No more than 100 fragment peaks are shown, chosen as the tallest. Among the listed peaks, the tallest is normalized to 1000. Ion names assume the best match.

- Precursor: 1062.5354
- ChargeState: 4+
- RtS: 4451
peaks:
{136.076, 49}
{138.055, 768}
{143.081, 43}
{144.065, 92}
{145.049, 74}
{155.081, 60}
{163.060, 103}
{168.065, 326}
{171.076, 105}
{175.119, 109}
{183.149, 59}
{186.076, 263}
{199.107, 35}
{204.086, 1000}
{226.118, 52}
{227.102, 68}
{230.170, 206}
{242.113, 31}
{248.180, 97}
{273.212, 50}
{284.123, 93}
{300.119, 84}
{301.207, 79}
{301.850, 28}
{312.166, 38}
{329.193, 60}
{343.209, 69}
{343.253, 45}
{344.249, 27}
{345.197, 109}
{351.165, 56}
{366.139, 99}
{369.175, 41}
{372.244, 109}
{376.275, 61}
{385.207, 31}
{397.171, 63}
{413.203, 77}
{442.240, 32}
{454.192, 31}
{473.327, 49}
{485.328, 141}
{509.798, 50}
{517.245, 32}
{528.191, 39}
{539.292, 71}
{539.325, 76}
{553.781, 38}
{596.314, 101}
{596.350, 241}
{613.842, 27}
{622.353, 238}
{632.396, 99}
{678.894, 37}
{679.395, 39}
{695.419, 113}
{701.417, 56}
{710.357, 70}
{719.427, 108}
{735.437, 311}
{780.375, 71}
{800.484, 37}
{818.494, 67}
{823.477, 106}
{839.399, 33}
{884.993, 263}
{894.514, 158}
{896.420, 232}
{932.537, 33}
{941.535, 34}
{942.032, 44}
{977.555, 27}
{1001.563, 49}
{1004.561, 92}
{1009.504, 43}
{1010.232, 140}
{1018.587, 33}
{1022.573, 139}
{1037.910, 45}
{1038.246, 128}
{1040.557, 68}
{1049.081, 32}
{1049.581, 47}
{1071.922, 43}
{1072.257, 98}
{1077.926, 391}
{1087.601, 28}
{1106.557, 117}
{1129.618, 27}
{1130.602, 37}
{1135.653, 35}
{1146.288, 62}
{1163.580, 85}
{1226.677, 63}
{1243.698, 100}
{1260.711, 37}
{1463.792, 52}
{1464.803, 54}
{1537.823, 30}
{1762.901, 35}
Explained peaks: [(175.119, "y1 +R"), (343.209, "y3 +PA"), (1018.587, "y9"), (509.798, "y9^2"), (1243.698, "y11 +PQ"), (622.353, "y11^2"), (678.894, "y12^2 +L"), (735.437, "y13^2 +L"), (884.993, "y16^2 +PSD"), (941.535, "y17^2 +L"), (1049.081, "y20^2 +GSA"), (301.207, "b1 +[TMT6plex]-A"), (372.244, "b2 +A"), (485.328, "b3 +L"), (632.396, "b4 +F"), (719.427, "b5 +S"), (818.494, "b6 +V"), (932.537, "b7 +N"), (1260.711, "b11"), (1001.563, "y9-NH3"), (1226.677, "y11-NH3"), (613.842, "y11-NH3^2"), (1040.557, "y20-NH3^2"), (701.417, "b5-H2O"), (800.484, "b6-H2O"), (1129.618, "b10-H2O"), (1130.602, "b10-NH3"), (273.212, "a1"), (344.249, "a2"), (138.055, "HexNAc fragment oxonium"), (144.065, "HexNAc fragment oxonium"), (168.065, "HexNAc-2H2O oxonium"), (186.076, "HexNAc-H2O oxonium"), (204.086, "HexNAc oxonium"), (366.139, "HexHexNAc oxonium"), (528.191, "Hex2HexNAc oxonium"), (1010.232, "Y0^3"), (1077.926, "Y1^3"), (199.107, "int(PT)"), (226.118, "int(PQ)"), (300.119, "int(PSD)"), (413.203, "int(LPSD)"), (230.170, "tag ion"), (679.395, "y12^2 13C"), (942.032, "y17^2 13C"), (1049.581, "y20^2 13C")]
Likeliest peptide: [TMT6plex]-AALFSVN[Glycan:HexNAc2Hex5]GSALPSDLLPQPTIAHRPAR as its M+2 isotope
Reliability: probable, 90%
Calculated monoisotopic mass: 4244.1049 Da
Matched intensity: 61%
Protein: Hemocyanin type 2 (A0A7R6MNQ8)
Residues whose order the peaks leave open: G8-A10, P12-D14, P17-Q18, P19-R24, P25-A26

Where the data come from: Species sampled: Haliotis discus hannai. Sample details: run type: fraction series; material: cerebral ganglion; time of day: 00:00 (group D) and 12:00 (group L) mixed in TMT set. Cleavage enzyme: trypsin. The instrument in this experiment was LTQ FT; ions were fragmented by HCD.